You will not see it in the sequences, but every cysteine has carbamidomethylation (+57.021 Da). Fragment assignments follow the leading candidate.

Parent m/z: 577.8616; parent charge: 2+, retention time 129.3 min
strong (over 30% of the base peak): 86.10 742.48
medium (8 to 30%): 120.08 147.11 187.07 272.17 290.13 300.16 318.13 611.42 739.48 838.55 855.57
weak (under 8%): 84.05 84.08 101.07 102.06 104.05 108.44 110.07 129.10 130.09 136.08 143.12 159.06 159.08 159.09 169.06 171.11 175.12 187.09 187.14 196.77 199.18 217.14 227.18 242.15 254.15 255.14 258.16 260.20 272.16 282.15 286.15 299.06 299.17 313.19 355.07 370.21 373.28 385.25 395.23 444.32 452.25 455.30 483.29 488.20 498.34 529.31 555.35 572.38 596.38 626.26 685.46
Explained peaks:
84.05 → immonium E-H2O
84.08 → immonium K-NH3
86.10 → immonium L/I
101.07 → immonium Q
102.06 → a1
129.10 → y1-H2O
130.09 → y1-NH3
143.12 → int GL-CO
147.11 → y1
159.08 → a2
169.06 → b2-H2O
171.11 → int GL
187.07 → b2
199.18 → int LL-CO
227.18 → int LL
242.15 → int LQ
260.20 → y2
272.16 → a3
282.15 → b3-H2O
299.17 → int GLQ
300.16 → b3
313.19 → int LQA
370.21 → int GLQA
373.28 → y3
395.23 → b4-H2O
444.32 → y4
452.25 → b5-H2O
555.35 → y5-NH3
572.38 → y5
685.46 → y6
742.48 → y7
855.57 → y8
Candidate: EGLLGLQALLK
Estimated probability: 99%
Calculated monoisotopic mass: 1153.7071 Da
Mass error: +1.4 ppm
Intensity explained: 62%
Backbone bonds with an ion: 9 of 10
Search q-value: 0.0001
Protein: Cytoplasmic linker associated protein 2 (clasp2, A0A8C4FEC9)
Position in protein: 907-917
Taxon: Dicentrarchus labrax
Stretches of unproven order: E1-G2

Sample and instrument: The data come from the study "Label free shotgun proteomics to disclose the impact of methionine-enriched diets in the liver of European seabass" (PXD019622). In terms of species, the sample is from Dicentrarchus labrax. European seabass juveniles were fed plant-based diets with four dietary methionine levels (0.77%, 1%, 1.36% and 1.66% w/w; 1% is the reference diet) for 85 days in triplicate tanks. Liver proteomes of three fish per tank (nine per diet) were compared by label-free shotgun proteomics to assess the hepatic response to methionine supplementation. Sample details: material: liver; time: 85 days of feeding. For digestion, trypsin was used. Analysis was carried out on Q Exactive.